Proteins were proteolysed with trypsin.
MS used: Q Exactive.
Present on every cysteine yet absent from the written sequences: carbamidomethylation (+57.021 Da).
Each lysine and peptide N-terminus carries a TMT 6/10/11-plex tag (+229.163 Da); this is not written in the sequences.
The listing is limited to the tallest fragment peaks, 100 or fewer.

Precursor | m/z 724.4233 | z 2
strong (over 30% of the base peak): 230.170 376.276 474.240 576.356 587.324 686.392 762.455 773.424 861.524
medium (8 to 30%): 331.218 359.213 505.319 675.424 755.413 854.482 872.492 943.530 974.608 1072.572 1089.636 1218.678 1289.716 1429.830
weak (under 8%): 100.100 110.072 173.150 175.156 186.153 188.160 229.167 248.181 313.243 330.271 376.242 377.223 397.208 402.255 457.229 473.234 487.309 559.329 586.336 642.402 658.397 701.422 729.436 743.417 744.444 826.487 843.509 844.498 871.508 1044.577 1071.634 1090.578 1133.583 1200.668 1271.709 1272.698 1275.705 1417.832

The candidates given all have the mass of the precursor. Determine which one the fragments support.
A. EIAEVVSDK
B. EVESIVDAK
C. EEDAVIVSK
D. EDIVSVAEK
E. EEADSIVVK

The answer is EDIVSVAEK, option D. Matched b and y fragment ions: 4 for A, 6 for B, 4 for C, 16 for D and 4 for E.

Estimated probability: 0.99
Interpreted peaks: 230.170 whole tag; 331.218 a(1); 359.213 b(1); 376.276 y(1); 474.240 b(2); 487.309 y(2)-H2O; 505.319 y(2); 559.329 a(3); 576.356 y(3); 587.324 b(3); 658.397 y(4)-NH3; 675.424 y(4); 686.392 b(4); 744.444 y(5)-H2O; 755.413 b(5)-H2O; 762.455 y(5); 773.424 b(5); 843.509 y(6)-H2O; 844.498 y(6)-NH3; 854.482 b(6)-H2O; 861.524 y(6); 872.492 b(6); 943.530 b(7); 974.608 y(7); 1044.577 a(8); 1071.634 y(8)-H2O; 1072.572 b(8); 1089.636 y(8)